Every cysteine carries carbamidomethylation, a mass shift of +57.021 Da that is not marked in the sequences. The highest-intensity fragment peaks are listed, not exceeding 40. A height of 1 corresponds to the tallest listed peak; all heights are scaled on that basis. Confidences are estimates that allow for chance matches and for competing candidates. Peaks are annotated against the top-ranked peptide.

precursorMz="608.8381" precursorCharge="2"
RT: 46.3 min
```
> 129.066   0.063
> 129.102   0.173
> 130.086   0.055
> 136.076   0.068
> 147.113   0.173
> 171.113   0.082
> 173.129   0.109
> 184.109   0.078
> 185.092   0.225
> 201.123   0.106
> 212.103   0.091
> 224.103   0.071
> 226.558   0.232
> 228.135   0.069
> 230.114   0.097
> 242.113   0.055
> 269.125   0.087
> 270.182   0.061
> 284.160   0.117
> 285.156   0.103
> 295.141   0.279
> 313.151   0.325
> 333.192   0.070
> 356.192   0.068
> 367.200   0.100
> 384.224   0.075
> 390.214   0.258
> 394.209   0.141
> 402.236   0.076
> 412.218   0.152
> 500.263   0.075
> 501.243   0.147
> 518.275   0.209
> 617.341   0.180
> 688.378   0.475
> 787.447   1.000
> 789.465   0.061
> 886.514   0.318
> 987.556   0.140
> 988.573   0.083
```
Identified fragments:
y1 147.11
y2 333.19
y3 390.21
y4 518.28
y5 617.34
y6 688.38
y7 787.45
y8 886.51
y9 987.56
b2 129.07
b3 230.11
y1-H2O 129.10
y1-NH3 130.09
y4-H2O 500.26
y4-NH3 501.24
b3-H2O 212.10
b4-H2O 313.15
b5-H2O 412.22
internal-VA 171.11
internal-TV-CO 173.13
internal-TV 201.12
internal-VQ 228.14
internal-VVA 270.18
internal-VQG 285.16
internal-AVQG 356.19
Match: AGTTVVAVQGWK
Conf.: near certain
Monoisotopic mass: 1215.6612 Da; Precursor error: +0.4 ppm; Matched intensity: 72%; Bonds covered: 10 of 11; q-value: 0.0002; Precursor neutral mass: 1215.662 Da; Stretches of unproven order: A1-G2

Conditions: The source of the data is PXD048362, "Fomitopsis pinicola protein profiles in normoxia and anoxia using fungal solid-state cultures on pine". The material is from Fomitopsis pinicola. Proteolysis: trypsin. Acquisition was done on Orbitrap Exploris 480.